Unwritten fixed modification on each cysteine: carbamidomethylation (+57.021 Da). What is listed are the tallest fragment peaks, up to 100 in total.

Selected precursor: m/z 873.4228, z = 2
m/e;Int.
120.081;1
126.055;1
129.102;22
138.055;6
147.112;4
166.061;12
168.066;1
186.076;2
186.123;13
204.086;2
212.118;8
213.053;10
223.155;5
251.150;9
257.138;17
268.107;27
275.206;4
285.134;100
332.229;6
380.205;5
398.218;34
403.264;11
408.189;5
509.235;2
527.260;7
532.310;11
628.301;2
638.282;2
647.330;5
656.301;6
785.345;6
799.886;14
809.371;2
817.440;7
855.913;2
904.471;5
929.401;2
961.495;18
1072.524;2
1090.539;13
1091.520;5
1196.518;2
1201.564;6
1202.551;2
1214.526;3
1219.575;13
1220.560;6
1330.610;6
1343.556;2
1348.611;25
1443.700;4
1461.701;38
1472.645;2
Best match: FHLEEEGSGLDEAGKK, probability 0.99
Mods: none
Molecular formula: C75H116N20O28
Calculated monoisotopic mass: 1744.8268 Da
Precursor mass error: +2.4 ppm
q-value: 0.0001
Protein: Phosphoglycerate kinase (DPMN_103136, A0A9D4H9A4)
Protein positions: 122-137
Taxon: Dreissena polymorpha
Precursor neutral mass: 1744.831 Da
Peak identities: b2+ 285.13 | y14+ 1461.70 | b3+ 398.22 | y13+ 1348.61 | y1-H2O+ 129.10 | y10+ 961.50 | a2+ 257.14 | y15++ 799.89 | internal GK 186.12 | y11+ 1090.54 | y12+ 1219.58 | y5+ 532.31 | y4+ 403.26 | internal HL 251.15 | y8+ 817.44 | b4+ 527.26 | y13-H2O+ 1330.61 | y3+ 332.23 | y12-H2O+ 1201.56 | b6+ 785.35 | b5+ 656.30 | internal HL-CO 223.16 | b3-H2O+ 380.21 | y9+ 904.47 | y6+ 647.33 | y2+ 275.21 | y14-H2O+ 1443.70 | y1+ 147.11 | b11+ 1214.53 | b12+ 1343.56 | internal HLEE 509.24 | y12-NH3+ 1202.55 | y11-H2O+ 1072.52 | b8+ 929.40 | b11-H2O+ 1196.52 | imm F 120.08

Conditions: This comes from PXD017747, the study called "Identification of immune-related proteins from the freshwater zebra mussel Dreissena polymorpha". Sample origin: Dreissena polymorpha. Proteins were subjected to digestion with trypsin. The mass spectrometer was Q Exactive HF.